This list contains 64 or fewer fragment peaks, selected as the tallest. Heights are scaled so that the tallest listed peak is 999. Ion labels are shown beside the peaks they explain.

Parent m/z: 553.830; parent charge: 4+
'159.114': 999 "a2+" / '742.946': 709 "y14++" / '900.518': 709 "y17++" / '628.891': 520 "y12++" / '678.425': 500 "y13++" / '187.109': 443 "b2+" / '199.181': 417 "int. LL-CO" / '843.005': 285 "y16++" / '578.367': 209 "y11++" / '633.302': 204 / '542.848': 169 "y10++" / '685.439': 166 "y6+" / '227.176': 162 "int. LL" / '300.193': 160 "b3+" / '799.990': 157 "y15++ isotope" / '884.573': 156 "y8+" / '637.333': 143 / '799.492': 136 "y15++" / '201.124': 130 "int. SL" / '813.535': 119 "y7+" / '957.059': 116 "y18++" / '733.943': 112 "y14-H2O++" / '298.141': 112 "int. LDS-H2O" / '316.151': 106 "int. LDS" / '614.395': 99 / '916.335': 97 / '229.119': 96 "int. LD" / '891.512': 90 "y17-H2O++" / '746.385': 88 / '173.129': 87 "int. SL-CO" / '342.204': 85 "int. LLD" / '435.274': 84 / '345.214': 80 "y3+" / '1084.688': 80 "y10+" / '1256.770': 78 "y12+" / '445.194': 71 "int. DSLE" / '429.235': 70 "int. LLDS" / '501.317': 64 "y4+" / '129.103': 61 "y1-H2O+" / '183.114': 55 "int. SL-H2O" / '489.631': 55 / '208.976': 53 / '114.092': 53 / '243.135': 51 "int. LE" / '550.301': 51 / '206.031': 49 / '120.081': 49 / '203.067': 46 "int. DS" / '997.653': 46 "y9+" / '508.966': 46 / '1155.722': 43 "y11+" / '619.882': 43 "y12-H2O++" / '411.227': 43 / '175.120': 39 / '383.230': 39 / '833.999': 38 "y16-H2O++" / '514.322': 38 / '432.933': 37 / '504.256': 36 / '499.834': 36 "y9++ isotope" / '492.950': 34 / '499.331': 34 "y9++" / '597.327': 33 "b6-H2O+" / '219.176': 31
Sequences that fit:
#1 SVLLDSLEVTASLAKALRPTK, almost certain, 99%
Mods: none
Elemental formula: C98H174N26O31
Theoretical neutral mass: 2211.2838 Da
Share of listed intensity explained: 85%
Bond coverage: 16 of 20
From protein: N-acetylglutamate synthase, mitochondrial (NAGS, Q8N159)
Protein's organism: Homo sapiens
Neutral mass: 2211.291 Da
Order not fixed by the main ion series: S1-V2, A16-L17, P19-K21

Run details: The sample originates from Homo sapiens. Proteolysis was carried out with trypsin. Method used for fragmentation: HCD.